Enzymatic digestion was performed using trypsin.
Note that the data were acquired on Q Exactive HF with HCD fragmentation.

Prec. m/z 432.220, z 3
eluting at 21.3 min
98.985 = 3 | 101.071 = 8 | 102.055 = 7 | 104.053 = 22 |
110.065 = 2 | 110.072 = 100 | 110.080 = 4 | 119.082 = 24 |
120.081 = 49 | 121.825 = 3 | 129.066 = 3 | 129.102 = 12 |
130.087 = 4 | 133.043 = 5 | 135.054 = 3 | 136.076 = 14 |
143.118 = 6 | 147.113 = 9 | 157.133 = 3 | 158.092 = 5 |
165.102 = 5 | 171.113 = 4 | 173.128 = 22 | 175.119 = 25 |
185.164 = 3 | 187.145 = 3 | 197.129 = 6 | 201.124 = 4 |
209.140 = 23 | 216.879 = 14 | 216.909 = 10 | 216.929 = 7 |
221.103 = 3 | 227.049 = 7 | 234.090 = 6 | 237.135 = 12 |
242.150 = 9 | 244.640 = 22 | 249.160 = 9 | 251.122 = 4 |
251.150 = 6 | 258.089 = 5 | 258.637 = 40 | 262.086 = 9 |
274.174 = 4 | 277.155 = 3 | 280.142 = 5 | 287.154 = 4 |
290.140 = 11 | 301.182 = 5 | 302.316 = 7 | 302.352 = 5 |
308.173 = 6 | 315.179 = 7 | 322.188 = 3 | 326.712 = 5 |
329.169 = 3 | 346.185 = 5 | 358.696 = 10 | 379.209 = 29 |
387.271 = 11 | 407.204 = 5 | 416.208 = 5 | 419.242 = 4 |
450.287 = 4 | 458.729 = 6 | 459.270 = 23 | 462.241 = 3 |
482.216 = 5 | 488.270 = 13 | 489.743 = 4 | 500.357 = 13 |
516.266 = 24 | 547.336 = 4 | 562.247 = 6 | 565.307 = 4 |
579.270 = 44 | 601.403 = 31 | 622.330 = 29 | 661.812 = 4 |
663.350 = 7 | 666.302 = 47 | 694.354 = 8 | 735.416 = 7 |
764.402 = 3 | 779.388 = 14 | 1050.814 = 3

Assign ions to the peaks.
175.12 y(1)
322.19 y(2)
482.22 y(3)
579.27 y(4)
290.14 y(4)++
666.30 y(5)
779.39 y(6)
458.73 y(7)++
237.14 b(2)
308.17 b(3)
379.21 b(4)
516.27 b(5)
258.64 b(5)++
315.18 b(6)++
358.70 b(7)++
158.09 y(1)-NH3
562.25 y(4)-NH3
110.07 b(2)-H2O++
209.14 a(2)
488.27 a(5)
143.12 int VA-CO
171.11 int VA
173.13 int LS-CO
201.12 int LS
242.15 int VAA
251.15 int HL
258.09 int PC[Carbamidomethyl]
280.14 int AAH
110.07 imm H
120.08 imm F
133.04 imm C(cam)

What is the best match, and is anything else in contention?
HVAAHLSPC[Carbamidomethyl]FR (confident)

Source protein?
SSU ribosomal protein S17P/S11 (QR46_4117, A0A132NPI8), residues 180 to 190.